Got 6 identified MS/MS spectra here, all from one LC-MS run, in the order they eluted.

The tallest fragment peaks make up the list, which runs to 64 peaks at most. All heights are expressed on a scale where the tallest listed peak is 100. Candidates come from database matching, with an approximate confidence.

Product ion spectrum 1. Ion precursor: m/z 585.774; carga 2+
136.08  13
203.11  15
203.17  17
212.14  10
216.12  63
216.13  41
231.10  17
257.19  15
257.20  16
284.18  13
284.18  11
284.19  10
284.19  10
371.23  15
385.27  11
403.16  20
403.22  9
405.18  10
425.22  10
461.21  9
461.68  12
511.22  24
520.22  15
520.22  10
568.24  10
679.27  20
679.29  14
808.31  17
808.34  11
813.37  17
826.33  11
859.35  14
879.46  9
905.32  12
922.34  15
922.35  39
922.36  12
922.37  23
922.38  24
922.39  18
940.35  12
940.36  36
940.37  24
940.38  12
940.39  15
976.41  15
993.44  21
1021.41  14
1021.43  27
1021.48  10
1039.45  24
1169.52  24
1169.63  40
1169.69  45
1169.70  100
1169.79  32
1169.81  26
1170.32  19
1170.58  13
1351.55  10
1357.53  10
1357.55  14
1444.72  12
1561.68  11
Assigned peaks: 403.22 = y4; 511.22 = b5; 568.24 = b6 +G; 1039.45 = b11; 520.22 = b11^2+; 679.27 = b7-18; 1021.43 = b11-18
Putative IDs:
#1 GHTSQGEAAAEL	90%
Monoisotopic mass: 1169.5313 Da
Matched intensity: 10%
Protein's organism: Homo sapiens
Order not fixed by the main ion series: G1-Q5, E7-A8, A9-E11

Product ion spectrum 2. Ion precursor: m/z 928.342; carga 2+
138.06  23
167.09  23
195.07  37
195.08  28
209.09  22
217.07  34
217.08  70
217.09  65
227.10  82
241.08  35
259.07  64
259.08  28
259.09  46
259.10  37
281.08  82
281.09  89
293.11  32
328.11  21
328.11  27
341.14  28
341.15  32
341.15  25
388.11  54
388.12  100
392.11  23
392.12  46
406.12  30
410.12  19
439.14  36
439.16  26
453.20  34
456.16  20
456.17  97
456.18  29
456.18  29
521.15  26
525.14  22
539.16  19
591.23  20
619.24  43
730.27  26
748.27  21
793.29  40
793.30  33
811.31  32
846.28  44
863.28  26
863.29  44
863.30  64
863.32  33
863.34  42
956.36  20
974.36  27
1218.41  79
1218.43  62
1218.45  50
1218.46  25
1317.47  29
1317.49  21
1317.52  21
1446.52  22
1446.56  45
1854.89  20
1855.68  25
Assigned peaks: 281.08 = y2 +M[Oxidation]D; 410.12 = y3 +E; 539.16 = y4 +E; 227.10 = b2 +EP; 453.20 = b4 +EP; 811.31 = b7 +END; 974.36 = b8 +Y; 1218.45 = b10 +ED; 1317.52 = b11 +V; 1446.56 = b12 +E; 217.08 = y2-64; 392.11 = y3-18; 521.15 = y4-18; 209.09 = b2-18; 793.30 = b7-18; 956.36 = b8-18; 341.15 = int PEN; 456.17 = int PEND; 619.24 = int PENDY; 748.27 = int PENDYE
Putative IDs:
#1 EPEPENDYEDVEEM[Oxidation]D	99%
Monoisotopic mass: 1854.6625 Da
Matched intensity: 33%
Protein's organism: Homo sapiens
Order not fixed by the main ion series: E1-P2, E3-P4, E5-D7, E9-D10, M14-D15

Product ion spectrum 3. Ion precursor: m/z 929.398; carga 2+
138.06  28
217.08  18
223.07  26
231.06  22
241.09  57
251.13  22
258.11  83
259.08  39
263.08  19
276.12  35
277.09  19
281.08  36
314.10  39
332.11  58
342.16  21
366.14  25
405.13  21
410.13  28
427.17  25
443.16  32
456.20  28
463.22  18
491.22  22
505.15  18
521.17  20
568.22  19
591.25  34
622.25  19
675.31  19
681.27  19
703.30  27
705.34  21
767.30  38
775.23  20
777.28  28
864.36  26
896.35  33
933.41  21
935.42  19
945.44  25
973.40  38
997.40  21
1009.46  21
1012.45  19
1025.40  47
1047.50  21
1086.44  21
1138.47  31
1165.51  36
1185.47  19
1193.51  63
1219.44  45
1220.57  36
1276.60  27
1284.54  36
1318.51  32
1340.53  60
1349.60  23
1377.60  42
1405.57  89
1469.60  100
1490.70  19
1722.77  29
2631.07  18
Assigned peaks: 276.12 = y2 +EQ; 1284.54 = y10; 231.06 = b2 +DD; 332.11 = b3 +T; 973.40 = b8; 1193.51 = b10 +GY; 1340.53 = b11 +M[Oxidation]; 1469.60 = b12 +E; 258.11 = y2-18; 1138.47 = y9-17; 1349.60 = y11-64; 314.10 = b3-18; 427.17 = b4-18; 1012.45 = b9-18; 1165.51 = a10
Putative IDs:
#1 DDTLEENRGYM[Oxidation]EIEQ	99%
Monoisotopic mass: 1856.7734 Da
Matched intensity: 33%
Protein's organism: Homo sapiens
Order not fixed by the main ion series: L4-E5, E6-R8, G9-Y10, E14-Q15

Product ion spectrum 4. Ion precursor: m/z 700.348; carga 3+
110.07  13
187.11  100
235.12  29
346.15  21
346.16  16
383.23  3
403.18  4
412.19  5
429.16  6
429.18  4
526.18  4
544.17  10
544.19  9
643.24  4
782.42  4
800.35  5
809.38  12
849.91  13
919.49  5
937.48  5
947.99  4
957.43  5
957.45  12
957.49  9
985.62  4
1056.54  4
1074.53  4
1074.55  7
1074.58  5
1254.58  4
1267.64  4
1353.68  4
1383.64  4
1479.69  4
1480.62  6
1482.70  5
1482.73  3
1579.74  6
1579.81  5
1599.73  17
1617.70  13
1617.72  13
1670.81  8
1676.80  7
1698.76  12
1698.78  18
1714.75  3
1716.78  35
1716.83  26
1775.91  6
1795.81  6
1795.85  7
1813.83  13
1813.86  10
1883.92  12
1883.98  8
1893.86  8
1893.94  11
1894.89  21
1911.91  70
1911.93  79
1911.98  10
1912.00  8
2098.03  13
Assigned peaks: 187.11 = y2 +PA; 383.23 = y4 +PV; 235.12 = b2 +HP; 937.48 = b8; 1074.55 = b9 +H; 1617.72 = b14; 809.38 = b14^2+; 1716.78 = b15 +V; 1813.86 = b16 +P; 346.15 = b3-18; 919.49 = b8-18; 1056.54 = b9-18; 1599.73 = b14-18; 1698.78 = b15-18; 849.91 = b15-18^2+; 1795.85 = b16-18; 1894.89 = b17-18; 544.19 = int PDTDD; 110.07 = imm H
Putative IDs:
#1 HPEGQLKFHPDTDDVPVPA	90%
Monoisotopic mass: 2098.0120 Da
Matched intensity: 42%
Protein's organism: Homo sapiens
Order not fixed by the main ion series: H1-P2, E3-F8, P10-D14, P18-A19

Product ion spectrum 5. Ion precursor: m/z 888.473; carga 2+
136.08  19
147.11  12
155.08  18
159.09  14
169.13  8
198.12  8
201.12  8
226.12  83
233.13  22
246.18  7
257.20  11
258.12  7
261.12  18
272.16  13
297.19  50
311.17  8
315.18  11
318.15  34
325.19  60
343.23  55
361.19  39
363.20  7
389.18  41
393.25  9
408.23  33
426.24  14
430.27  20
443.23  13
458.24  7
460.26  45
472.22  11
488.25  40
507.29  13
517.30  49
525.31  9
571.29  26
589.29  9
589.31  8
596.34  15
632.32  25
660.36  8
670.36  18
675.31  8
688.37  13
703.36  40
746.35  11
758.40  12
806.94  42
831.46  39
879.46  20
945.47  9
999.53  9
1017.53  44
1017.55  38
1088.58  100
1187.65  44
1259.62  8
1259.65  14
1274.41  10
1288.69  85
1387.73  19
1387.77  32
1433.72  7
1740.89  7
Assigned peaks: 147.11 = y1 +K; 246.18 = y2 +V; 343.23 = y3 +P; 430.27 = y4 +S; 517.30 = y5 +S; 632.32 = y6 +D; 703.36 = y7 +A; 831.46 = y8 +K; 1017.53 = y9 +W; 1088.58 = y10 +A; 1187.65 = y11 +V; 1288.69 = y12 +T; 1387.77 = y13 +V; 758.40 = y15^2+ +GA; 806.94 = y16^2+ +P; 261.12 = b2 +YP; 318.15 = b3 +G; 389.18 = b4 +A; 488.25 = b5 +V; 589.29 = b6 +T; 688.37 = b7 +V; 945.47 = b9 +AW; 1259.65 = b12 +KAD; 1433.72 = b14 +SS; 999.53 = y9-18; 571.29 = b6-18; 670.36 = b7-18; 233.13 = a2; 361.19 = a4; 460.26 = a5; 879.46 = parent-18^2+; 155.08 = int PG; 201.12 = int VT; 226.12 = int PGA; 258.12 = int AW; 272.16 = int AVT; 325.19 = int PGAV; 426.24 = int PGAVT; 458.24 = int TVAW; 136.08 = imm Y; 159.09 = imm W
Putative IDs:
#1 YPGAVTVAWKADSSPVK	99%
Monoisotopic mass: 1774.9254 Da
Matched intensity: 79%
Order not fixed by the main ion series: none

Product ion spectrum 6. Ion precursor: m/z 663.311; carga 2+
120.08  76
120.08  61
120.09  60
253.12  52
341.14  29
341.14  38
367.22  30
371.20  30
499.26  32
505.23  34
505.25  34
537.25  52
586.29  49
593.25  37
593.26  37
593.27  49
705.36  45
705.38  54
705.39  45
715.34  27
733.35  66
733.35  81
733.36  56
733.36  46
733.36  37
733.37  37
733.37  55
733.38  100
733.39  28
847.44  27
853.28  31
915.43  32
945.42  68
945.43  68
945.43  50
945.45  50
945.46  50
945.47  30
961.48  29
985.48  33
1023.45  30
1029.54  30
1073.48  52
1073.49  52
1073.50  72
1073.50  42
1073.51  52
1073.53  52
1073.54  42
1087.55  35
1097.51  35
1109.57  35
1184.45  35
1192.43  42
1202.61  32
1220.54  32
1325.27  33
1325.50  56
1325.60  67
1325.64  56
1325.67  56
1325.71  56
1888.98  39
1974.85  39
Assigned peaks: 593.26 = y5; 1097.51 = y9; 499.26 = b4; 586.29 = b5 +S; 733.36 = b6 +F; 945.45 = b8 +PD; 1073.50 = b9 +Q; 537.25 = b9^2+; 715.34 = b6-18; 120.08 = imm F
Putative IDs:
#1 DLNRSFPDQFS	90%
Monoisotopic mass: 1324.6048 Da
Matched intensity: 15%
Protein's organism: Homo sapiens
Order not fixed by the main ion series: D1-L2, N3-R4, P7-D8, F10-S11

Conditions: The sample comes from Homo sapiens. Conditions of this sample: run type: fraction series; strain: IHW09084; material: HLA-homozygous B lymphoblastoid cells; medium: RPMI with 15% fetal bovine serum and sodium pyruvate; extract: HLA-DQ-bound peptides (SPVL3 antibody affinity eluate); fraction: RP-HPLC fraction 20. Undigested sample; no protease applied. The mass spectrometer was TripleTOF 5600.